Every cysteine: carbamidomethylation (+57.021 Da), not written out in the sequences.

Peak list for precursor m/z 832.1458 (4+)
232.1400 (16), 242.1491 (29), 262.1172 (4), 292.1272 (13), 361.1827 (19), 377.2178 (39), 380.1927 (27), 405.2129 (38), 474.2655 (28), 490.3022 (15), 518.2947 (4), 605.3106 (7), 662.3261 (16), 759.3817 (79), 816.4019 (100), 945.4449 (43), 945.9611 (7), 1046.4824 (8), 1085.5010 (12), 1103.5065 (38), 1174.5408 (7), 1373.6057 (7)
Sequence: LGAYIGEGTTIMHEGFVNFNAGTEGPGMIEGR (confidence 0.90)
Mods: none | Calculated monoisotopic mass: 3324.5543 Da | Share of listed intensity explained: 99% | Bond coverage: 15 of 31 | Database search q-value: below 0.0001 | From protein: 2,3,4,5-tetrahydropyridine-2,6-dicarboxylate N-succinyltransferase (dapD, Q88MP1) | Protein positions: 192-223 | Taxon: Pseudomonas putida
Fragment matches: y2 at 232.1400; b3 at 242.1491; internal NF at 262.1172; internal GAY at 292.1272; y3 at 361.1827; a4 at 377.2178; y7(2+) at 380.1927; b4 at 405.2129; y4 at 474.2655; a5 at 490.3022; b5 at 518.2947; y5 at 605.3106; y6 at 662.3261; y7 at 759.3817; y8 at 816.4019; y9 at 945.4449; b18(2+) at 945.9611; y10 at 1046.4824; y11-18 at 1085.5010; y11 at 1103.5065; y12 at 1174.5408

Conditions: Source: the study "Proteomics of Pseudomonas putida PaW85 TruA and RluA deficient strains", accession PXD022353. The analysed material came from Pseudomonas putida KT2440. Recorded for this sample: strain: PaW85 (KT2440 isogenic); material: whole cells; genotype: wild type; medium: M9 glucose + casamino acids; time: mid-log phase. enzyme=trypsin. Tandem mass spectra were obtained on LTQ Orbitrap XL.